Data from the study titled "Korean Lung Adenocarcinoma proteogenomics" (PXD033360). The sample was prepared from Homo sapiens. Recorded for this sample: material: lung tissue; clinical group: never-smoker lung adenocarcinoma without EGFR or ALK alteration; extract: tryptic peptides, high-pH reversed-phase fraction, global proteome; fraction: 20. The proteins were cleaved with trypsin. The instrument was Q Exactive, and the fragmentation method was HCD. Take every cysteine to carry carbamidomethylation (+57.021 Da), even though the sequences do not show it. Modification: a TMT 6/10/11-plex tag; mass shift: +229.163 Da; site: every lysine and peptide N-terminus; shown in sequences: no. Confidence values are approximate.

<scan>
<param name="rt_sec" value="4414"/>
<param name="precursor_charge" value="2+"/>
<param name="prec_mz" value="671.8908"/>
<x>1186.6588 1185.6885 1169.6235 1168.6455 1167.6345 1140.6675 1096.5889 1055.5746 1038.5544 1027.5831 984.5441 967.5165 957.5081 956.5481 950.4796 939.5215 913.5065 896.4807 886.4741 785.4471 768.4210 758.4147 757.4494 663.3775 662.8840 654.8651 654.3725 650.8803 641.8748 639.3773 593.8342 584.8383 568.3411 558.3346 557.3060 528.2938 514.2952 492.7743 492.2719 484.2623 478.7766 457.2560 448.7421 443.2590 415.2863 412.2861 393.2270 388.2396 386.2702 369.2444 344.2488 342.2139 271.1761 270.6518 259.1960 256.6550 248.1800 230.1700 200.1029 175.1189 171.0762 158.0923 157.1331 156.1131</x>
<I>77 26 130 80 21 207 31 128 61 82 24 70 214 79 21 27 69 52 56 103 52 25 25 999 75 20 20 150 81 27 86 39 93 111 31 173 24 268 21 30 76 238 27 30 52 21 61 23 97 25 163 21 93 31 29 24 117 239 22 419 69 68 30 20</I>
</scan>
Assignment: RAQAEQAALR
Certainty: near certain, 99%
Mods: only the fixed ones | Elemental formula: C53[13C]4H100N19[15N]O17 | Calculated monoisotopic mass: 1341.7680 Da | Intensity explained: 70% | Bond coverage: 8 of 9 | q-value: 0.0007 | Neutral mass: 1341.767 Da | Order not shown by the fragments: A4-E5
Peak identities:
175.12 → y1
558.33 → y5
758.41 → y7
886.47 → y8
957.51 → y9
386.27 → b1
785.45 → b5
393.23 → b5++
913.51 → b6
457.26 → b6++
984.54 → b7
492.77 → b7++
1055.57 → b8
528.29 → b8++
584.84 → b9++
158.09 → y1-NH3
271.18 → y2-NH3
342.21 → y3-NH3
568.34 → b3-NH3
639.38 → b4-NH3
768.42 → b5-NH3
896.48 → b6-NH3
448.74 → b6-NH3++
967.52 → b7-NH3
484.26 → b7-NH3++
1038.55 → b8-NH3
757.45 → a5
956.55 → a7
1027.58 → a8
662.88 → parent-H2O++
663.38 → parent-NH3++
200.10 → AQ internal
230.17 → intact tag